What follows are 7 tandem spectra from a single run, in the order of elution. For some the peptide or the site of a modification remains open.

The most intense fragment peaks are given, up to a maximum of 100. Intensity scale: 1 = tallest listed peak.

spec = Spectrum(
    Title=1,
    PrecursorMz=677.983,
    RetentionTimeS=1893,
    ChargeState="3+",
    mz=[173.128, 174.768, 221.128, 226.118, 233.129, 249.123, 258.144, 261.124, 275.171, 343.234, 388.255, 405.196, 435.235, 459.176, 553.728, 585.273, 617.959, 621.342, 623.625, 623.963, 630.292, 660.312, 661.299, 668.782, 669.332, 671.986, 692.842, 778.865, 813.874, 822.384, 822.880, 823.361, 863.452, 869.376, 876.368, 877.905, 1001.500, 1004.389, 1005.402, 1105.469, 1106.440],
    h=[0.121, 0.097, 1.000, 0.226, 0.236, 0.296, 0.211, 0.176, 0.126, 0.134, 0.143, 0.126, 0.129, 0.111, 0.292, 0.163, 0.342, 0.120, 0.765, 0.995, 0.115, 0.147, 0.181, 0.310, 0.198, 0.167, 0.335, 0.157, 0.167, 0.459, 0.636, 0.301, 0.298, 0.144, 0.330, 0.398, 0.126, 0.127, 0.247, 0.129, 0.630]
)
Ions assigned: 233.129 a2; 258.144 y2-NH3; 261.124 b2; 275.171 y2; 388.255 y3; 623.625 y18+++; 623.963 y18+++ isotope; 671.986 p-H2O+++; 692.842 y13++; 778.865 y15++; 813.874 y16-NH3++; 822.384 y16++; 822.880 y16++ isotope; 863.452 y8; 877.905 y17-NH3++
Proposed sequence: YPQSGDAGQQHSSTAELQK
Confidence: 90%

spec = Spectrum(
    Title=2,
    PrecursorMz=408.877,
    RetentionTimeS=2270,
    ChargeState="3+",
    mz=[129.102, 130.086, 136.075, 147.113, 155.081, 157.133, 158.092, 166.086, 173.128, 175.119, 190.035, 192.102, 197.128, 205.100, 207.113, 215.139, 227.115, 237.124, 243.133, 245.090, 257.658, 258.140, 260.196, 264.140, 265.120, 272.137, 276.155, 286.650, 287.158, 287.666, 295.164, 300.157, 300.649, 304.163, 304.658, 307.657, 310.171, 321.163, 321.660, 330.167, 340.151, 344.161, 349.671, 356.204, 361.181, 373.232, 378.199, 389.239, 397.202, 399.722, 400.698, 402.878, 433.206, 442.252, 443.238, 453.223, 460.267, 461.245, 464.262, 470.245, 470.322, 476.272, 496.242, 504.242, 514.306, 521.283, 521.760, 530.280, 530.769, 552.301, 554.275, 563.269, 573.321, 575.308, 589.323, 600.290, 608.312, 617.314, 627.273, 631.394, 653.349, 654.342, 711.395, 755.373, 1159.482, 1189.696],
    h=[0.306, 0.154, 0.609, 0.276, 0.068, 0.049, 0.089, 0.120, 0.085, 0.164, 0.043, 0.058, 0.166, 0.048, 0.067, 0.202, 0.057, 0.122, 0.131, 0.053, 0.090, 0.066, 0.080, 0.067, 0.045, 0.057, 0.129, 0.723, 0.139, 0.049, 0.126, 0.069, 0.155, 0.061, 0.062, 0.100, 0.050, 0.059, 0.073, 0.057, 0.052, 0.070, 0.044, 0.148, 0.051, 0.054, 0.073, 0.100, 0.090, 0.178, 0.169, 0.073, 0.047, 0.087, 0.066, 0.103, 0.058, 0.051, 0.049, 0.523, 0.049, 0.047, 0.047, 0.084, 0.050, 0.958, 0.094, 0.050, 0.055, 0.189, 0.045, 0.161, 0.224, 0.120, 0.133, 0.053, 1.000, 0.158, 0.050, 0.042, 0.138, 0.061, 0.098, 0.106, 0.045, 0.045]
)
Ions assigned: 158.092 y1-NH3; 175.119 y1; 304.658 y5++; 378.199 y6++; 402.878 p-H2O+++; 453.223 b4-NH3; 470.245 b4; 521.283 y4; 600.290 b5-NH3; 608.312 y5; 617.314 b5; 755.373 y6
Proposed sequence: QIMPFSMKSR
Confidence: 80%
Alternatives: another sequence or form - 20%

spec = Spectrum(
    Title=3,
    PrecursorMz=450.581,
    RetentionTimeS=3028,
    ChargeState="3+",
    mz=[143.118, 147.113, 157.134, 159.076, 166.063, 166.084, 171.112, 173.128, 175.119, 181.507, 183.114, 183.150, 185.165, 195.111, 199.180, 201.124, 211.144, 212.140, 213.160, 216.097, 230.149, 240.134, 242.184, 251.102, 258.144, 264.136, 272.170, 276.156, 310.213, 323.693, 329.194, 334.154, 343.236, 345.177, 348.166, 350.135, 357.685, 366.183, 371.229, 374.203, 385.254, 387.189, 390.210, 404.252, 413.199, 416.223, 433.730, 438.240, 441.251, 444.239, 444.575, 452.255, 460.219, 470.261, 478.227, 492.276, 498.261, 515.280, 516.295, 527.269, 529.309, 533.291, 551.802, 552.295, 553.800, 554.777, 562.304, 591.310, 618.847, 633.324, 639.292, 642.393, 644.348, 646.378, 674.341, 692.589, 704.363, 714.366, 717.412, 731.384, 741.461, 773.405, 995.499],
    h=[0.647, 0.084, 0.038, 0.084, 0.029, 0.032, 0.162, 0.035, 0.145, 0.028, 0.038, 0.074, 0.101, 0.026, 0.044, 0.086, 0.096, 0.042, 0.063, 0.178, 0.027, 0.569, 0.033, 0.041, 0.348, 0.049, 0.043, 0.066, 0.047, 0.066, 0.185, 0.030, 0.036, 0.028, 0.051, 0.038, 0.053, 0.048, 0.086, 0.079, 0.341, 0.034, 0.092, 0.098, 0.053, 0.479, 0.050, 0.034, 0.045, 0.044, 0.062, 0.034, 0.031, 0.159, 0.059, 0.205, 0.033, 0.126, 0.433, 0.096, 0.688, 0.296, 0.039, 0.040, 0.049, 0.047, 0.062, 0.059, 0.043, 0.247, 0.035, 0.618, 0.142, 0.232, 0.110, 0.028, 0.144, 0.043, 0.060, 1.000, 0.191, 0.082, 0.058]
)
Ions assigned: 147.113 y1; 258.144 y2-H2O; 276.156 y2; 323.693 y5++; 350.135 int. DYA; 387.189 int. EKE; 404.252 y3; 444.575 p-H2O+++; 452.255 b4-H2O; 470.261 b4; 478.227 int. KDYA; 498.261 y8++; 515.280 y4-H2O; 533.291 y4; 562.304 y9++; 618.847 y10++; 633.324 b5; 646.378 y5; 704.363 b6; 717.412 y6; 995.499 y8
Proposed sequence: (ac)-ALKDYAIEKEK
Confidence: 99%
Probably mixed in: GTVLLSGPR (2+, m/z 450.27): 159.076 b2; 175.119 y1; 272.170 y2; 329.194 y3; 371.229 b4; 416.223 y4; 529.309 y5; 642.393 y6; 741.461 y7

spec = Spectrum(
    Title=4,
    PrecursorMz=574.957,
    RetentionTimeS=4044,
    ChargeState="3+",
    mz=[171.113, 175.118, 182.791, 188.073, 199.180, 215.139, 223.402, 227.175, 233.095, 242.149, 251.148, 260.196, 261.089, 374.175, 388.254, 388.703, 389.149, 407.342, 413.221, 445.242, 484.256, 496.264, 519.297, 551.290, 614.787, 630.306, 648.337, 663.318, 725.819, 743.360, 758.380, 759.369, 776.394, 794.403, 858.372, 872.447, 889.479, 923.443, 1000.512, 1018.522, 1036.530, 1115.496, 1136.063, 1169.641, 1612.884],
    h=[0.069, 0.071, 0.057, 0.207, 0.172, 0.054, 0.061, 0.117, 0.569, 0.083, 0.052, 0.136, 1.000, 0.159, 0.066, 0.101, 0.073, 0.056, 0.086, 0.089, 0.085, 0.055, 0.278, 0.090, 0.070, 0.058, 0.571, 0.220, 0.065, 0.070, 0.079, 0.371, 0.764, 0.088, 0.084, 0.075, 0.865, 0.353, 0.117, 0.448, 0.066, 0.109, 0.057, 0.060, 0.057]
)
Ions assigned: 171.113 b2; 175.118 y1; 413.221 y3; 484.256 y4; 614.787 y10++; 663.318 y11++; 743.360 y6; 858.372 y7; 1115.496 y9
Proposed sequence: LGLNPLQEDC(cam)VATHR
Confidence: 90%
Probably mixed in: MELQEMQLK (2+, m/z 575.28): 260.196 y2; 261.089 b2; 374.175 b3; 388.254 y3; 648.337 y5; 776.394 y6; 889.479 y7; 1018.522 y8

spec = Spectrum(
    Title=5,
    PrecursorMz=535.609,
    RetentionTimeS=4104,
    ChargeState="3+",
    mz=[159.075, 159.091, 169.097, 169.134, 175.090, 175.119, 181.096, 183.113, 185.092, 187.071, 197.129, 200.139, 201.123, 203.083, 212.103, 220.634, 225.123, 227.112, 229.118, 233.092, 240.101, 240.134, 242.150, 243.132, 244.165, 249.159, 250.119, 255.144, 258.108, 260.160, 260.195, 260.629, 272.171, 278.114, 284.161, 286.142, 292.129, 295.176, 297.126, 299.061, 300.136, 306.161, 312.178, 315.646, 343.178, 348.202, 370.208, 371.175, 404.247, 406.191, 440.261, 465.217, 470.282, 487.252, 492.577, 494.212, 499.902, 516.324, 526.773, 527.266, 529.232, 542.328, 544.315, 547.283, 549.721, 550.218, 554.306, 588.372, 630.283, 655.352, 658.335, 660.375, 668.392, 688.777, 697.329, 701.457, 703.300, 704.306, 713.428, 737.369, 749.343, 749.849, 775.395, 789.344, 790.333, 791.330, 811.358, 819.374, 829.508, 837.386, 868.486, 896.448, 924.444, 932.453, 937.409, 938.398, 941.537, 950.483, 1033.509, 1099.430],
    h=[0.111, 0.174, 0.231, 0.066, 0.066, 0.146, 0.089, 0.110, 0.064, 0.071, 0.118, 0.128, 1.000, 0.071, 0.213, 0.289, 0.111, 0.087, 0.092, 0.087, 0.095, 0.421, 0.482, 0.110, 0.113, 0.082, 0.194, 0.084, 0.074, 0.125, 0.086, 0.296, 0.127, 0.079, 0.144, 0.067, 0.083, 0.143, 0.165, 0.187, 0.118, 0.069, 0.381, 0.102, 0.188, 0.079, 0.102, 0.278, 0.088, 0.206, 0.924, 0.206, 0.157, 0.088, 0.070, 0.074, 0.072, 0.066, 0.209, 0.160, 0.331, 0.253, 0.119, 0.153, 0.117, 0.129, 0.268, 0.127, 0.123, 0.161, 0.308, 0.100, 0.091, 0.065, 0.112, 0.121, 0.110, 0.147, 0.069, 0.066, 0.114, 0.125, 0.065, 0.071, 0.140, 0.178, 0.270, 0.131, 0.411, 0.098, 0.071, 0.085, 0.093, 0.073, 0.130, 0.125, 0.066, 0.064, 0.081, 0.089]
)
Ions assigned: 159.091 W immonium; 175.119 y1; 220.634 y4++; 255.144 y2-NH3; 272.171 y2; 348.202 b3; 440.261 y4; 527.266 y10-H2O++; 554.306 y5; 655.352 y6; 737.369 y13-H2O++; 819.374 b7-H2O; 837.386 b7; 932.453 b8-H2O; 1033.509 b9-H2O
Proposed sequence: IPHWDTSLTNPAPR
Confidence: 99%

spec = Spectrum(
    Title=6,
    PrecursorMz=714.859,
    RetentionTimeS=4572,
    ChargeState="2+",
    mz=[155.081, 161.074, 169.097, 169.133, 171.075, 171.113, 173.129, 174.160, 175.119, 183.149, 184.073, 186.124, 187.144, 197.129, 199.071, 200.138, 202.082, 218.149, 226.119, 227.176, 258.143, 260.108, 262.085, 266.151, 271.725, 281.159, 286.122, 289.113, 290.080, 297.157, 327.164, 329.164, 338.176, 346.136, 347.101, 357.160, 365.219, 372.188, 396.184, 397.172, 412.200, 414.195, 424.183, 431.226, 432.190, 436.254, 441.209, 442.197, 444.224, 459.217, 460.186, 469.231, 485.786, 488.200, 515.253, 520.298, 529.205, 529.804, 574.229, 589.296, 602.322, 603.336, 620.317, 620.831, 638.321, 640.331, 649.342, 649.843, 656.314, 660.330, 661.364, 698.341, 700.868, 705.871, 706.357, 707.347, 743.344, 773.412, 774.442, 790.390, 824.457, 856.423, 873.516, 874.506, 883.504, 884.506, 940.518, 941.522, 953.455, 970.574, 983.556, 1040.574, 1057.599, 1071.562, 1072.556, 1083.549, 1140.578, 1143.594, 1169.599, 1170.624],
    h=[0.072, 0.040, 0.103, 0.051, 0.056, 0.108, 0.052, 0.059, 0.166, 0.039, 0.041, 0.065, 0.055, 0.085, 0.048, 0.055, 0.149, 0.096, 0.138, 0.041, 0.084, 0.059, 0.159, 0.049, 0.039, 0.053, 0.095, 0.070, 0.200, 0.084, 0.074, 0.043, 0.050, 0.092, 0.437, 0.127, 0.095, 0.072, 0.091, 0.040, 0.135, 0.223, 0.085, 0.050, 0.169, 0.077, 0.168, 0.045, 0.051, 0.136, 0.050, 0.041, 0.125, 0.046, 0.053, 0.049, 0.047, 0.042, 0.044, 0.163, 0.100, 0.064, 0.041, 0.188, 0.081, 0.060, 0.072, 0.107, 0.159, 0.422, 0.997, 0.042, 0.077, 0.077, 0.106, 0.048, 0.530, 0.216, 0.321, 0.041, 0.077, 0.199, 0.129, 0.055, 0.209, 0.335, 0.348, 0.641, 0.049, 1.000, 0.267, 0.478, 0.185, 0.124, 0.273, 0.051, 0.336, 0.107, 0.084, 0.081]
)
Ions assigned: 175.119 y1; 260.108 b3; 515.253 y4-NH3; 589.296 y5; 656.314 b7; 660.330 y6; 706.357 p-NH3++; 773.412 y7; 983.556 y9; 1040.574 y10; 1169.599 y11
Proposed sequence: AGMEGPLLAGEVER
Confidence: 99%
Probably mixed in: LGSNSPVLPQAFAK (2+, m/z 714.89): 171.113 b2; 218.149 y2; 258.143 b3; 365.219 y3; 372.188 b4; 436.254 y4; 459.217 b5; 661.364 y6; 873.516 y8; 970.574 y9; 1057.599 y10

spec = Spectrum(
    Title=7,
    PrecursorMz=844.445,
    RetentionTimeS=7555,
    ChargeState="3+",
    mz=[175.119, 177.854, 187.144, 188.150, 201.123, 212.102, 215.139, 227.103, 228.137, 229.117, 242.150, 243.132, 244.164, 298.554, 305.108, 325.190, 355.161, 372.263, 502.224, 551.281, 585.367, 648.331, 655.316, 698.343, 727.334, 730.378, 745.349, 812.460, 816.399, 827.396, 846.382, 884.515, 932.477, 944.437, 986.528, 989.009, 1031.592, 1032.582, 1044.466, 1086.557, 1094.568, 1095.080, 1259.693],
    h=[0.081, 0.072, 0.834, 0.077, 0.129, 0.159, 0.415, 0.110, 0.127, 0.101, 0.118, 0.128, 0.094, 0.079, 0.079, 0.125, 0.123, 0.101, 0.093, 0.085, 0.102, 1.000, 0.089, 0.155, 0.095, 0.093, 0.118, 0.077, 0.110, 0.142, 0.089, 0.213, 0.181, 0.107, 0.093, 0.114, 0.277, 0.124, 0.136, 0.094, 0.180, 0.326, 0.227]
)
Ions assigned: 187.144 a2; 215.139 b2; 244.164 y2; 372.263 y3; 585.367 y5; 884.515 y8; 932.477 y16++; 989.009 y17++; 1031.592 y9; 1094.568 y19++; 1259.693 y11
Proposed sequence: TLEPNLFDDNIDIFADLNVKPK
Confidence: 90%

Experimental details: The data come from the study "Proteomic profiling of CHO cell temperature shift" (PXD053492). Biological source: Cricetulus griseus. Sample details: strain: CHO-K1 (monoclonal antibody producing); material: cells; medium: SFM-II; treatment: temperature shift to 31 °C. Proteins were proteolysed with trypsin. Note that the data were acquired on Orbitrap Eclipse with HCD fragmentation.